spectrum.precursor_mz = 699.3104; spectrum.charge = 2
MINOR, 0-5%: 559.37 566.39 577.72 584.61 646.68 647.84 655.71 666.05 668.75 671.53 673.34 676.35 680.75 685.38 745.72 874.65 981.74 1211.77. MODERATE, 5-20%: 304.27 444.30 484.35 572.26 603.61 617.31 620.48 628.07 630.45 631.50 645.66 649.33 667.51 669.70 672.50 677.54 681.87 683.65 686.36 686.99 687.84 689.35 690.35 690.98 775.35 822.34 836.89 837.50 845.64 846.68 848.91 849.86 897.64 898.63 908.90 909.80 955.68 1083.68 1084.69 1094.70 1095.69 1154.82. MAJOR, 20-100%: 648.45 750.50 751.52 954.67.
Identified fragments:
y2 304.27
b4 444.30
a6 620.48
b6-H2O 630.45
b6 648.45
b6 iso1 649.33
p-H2O 2+ 690.35
y6 750.50
y6 iso1 751.52
b8-H2O 874.65
y7 897.64
y7 iso1 898.63
y8 954.67
y8 iso1 955.68
y9 1083.68
y9 iso1 1084.69
b10 1094.70
b10 iso1 1095.69
y10 1154.82
y11 1211.77
Candidate: WGAEGFPFSDER - 99%
PTMs: none | Precursor error: +1.0 ppm | Share of listed intensity explained: 53% | Observed mass: 1396.606 Da

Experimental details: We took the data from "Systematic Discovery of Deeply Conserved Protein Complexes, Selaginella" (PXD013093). The specimen is from Selaginella moellendorffii. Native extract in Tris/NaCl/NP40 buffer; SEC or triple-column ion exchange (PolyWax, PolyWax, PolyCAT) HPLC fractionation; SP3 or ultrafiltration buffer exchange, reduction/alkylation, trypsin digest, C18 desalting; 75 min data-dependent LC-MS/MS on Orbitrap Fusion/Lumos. Proteins were subjected to digestion with trypsin. Spectrometer: Orbitrap Fusion Lumos. Low-resolution MS/MS; allow 0.5 m/z on fragment masses.